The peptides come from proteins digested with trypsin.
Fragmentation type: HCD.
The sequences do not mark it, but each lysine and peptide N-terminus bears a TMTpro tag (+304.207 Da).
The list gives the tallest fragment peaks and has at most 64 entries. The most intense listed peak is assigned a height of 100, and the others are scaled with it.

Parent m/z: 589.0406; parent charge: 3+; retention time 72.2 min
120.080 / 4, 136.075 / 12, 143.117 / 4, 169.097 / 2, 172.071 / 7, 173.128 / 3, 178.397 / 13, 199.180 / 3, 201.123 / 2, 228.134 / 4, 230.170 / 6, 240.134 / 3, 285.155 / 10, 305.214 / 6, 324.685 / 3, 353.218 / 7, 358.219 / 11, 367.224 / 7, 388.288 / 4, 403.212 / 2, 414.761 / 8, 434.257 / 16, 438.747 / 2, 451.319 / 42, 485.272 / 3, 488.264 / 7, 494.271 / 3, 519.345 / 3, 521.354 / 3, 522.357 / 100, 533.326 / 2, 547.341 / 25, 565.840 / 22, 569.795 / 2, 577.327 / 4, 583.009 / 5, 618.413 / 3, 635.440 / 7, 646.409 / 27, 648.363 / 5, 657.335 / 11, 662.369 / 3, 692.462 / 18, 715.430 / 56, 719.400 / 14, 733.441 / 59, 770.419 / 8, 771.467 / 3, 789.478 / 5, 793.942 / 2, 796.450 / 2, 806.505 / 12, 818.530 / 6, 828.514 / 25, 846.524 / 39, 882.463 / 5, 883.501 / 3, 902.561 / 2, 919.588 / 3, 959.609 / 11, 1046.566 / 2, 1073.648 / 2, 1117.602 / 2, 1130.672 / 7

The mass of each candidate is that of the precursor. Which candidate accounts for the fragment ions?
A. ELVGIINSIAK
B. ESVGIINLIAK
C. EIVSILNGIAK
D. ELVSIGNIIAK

Answer: C
Count of matched b and y ions: 7 for A, 5 for B, 14 for C and 10 for D.

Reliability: 99%
Labelled peaks: int NG 172.07 | int SI-28 173.13 | int SI 201.12 | int LN 228.13 | int LNG 285.16 | cleaved tag 305.21 | b1 434.26 | y1 451.32 | a2 519.35 | y2 522.36 | b2 547.34 | a3 618.41 | y3 635.44 | b3 646.41 | y4 692.46 | b4-18 715.43 | b4 733.44 | y5-17 789.48 | y5 806.51 | a5 818.53 | b5-18 828.51 | b5 846.52 | y6-17 902.56 | y6 919.59 | b6 959.61 | b7 1073.65 | b8 1130.67